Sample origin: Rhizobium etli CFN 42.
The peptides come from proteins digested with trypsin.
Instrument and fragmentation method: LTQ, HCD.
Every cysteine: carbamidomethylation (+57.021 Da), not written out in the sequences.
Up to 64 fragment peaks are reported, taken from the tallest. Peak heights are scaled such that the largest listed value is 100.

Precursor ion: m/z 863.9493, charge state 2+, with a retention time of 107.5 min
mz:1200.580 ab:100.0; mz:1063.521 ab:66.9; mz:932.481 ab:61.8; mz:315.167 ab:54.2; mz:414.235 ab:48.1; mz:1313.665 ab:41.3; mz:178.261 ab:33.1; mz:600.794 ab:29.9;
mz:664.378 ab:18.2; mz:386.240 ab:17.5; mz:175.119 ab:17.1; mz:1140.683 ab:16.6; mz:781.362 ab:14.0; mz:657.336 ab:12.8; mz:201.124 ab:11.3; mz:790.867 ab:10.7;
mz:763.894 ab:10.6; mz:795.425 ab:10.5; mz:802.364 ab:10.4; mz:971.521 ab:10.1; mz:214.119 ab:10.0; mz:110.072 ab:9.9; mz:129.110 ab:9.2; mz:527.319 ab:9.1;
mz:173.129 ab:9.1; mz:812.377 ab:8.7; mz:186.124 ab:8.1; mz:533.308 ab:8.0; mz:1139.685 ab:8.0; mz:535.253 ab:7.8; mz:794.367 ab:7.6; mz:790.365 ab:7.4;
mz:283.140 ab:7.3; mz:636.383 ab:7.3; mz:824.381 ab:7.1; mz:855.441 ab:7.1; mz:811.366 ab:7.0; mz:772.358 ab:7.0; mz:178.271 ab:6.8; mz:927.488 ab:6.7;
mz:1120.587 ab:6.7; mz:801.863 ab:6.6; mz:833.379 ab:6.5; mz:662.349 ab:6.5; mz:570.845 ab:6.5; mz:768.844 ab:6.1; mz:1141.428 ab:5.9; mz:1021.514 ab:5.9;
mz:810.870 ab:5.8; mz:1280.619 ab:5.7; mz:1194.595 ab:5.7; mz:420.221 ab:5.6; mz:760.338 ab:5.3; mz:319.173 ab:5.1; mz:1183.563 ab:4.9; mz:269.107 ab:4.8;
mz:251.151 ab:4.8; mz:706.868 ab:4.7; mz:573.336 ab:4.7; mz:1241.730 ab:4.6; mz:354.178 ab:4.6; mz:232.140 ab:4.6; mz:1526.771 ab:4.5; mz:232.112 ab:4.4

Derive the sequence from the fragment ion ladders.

In neutral form, the 2+ precursor at m/z 863.9493 has a mass of 1725.884 Da.

y series, C-terminal end first, starting from the mass of water plus a proton (19.018):
y1 175.119: +156.101 = R
y2 232.140: +57.021 = G
y3 319.173: +87.033 = S
y4 420.221: +101.048 = T
y5 533.308: +113.087 = L/I
y6 662.349: +129.041 = E
y? 932.481: +270.132 = a gap (could be N + R, in either order)
y? 1063.521: +131.040 = M
y? 1200.580: +137.059 = H
y? 1313.665: +113.085 = L/I
y? 1526.771: +213.106 = a gap (could be G + R, or N + V, in either order)
The last y ion falls 200.12 short of MH+, which corresponds to a gap (could be L/I + S, or T + V, in either order)

From the N-terminus, the b series, with one proton (1.007) as its origin:
b2 201.124: +200.117 = a gap (could be L/I + S, or T + V, in either order)
b3 315.167: +114.043 = N
b4 414.235: +99.068 = V
b5 527.319: +113.084 = L/I
b6 664.378: +137.059 = H
b7 795.425: +131.047 = M
b? 1194.595: +399.170 = an unassigned stretch

Putting the steps together: {200.117}NVLHM{270.132}ELTSGR. This is not a full sequence. L stands for leucine or isoleucine, which have the same mass.

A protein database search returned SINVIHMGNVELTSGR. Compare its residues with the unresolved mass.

SI weighs 200.116, for the gap of 200.117.
GNV weighs 270.133, for the gap of 270.132.
Whole peptide: calculated 1725.883 Da, measured 1725.884.

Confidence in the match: 99%
Fragment annotation:
* 110.07 = immonium H
* 173.13 = a2
* 175.12 = y1
* 186.12 = NV-CO internal
* 201.12 = b2
* 214.12 = NV internal
* 232.14 = y2
* 251.15 = IH internal
* 269.11 = HM internal
* 315.17 = b3
* 319.17 = y3
* 386.24 = a4
* 414.24 = b4
* 420.22 = y4
* 527.32 = b5
* 533.31 = y5
* 600.79 = y11^2
* 636.38 = a6
* 657.34 = y12^2
* 662.35 = y6
* 664.38 = b6
* 706.87 = y13^2
* 763.89 = y14^2
* 795.43 = b7
* 855.44 = precursor-NH3^2
* 932.48 = y9
* 1063.52 = y10
* 1183.56 = y11-NH3
* 1194.60 = b11
* 1200.58 = y11
* 1313.67 = y12
* 1526.77 = y14